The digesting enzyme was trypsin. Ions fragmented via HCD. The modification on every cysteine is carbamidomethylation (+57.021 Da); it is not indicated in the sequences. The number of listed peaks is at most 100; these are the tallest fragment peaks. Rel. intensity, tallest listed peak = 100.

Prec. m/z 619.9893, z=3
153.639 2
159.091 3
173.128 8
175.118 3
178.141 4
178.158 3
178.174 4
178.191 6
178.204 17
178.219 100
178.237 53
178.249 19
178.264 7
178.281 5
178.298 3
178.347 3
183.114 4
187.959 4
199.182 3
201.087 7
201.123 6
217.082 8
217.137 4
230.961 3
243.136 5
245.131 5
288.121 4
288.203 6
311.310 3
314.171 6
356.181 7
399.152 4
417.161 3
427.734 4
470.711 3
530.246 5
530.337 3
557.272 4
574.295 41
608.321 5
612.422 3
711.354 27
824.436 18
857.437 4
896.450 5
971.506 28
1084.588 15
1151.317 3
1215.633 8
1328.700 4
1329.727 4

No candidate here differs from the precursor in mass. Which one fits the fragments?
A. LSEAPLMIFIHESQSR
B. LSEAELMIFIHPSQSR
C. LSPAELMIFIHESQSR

Select B (LSEAELMIFIHPSQSR).

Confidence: 99%
What each peak is: 574.295 (y5); 971.506 (y8); 711.354 (y6); 824.436 (y7); 1084.588 (y9); 1215.633 (y10); 173.128 (a2); 356.181 (y6 2+); 314.171 (int. AEL); 201.123 (b2); 608.321 (y10 2+); 530.246 (b5); 183.114 (b2-H2O); 1328.700 (y11); 288.121 (int. SEA); 557.272 (y5-NH3); 175.118 (y1); 417.161 (int. SEAE)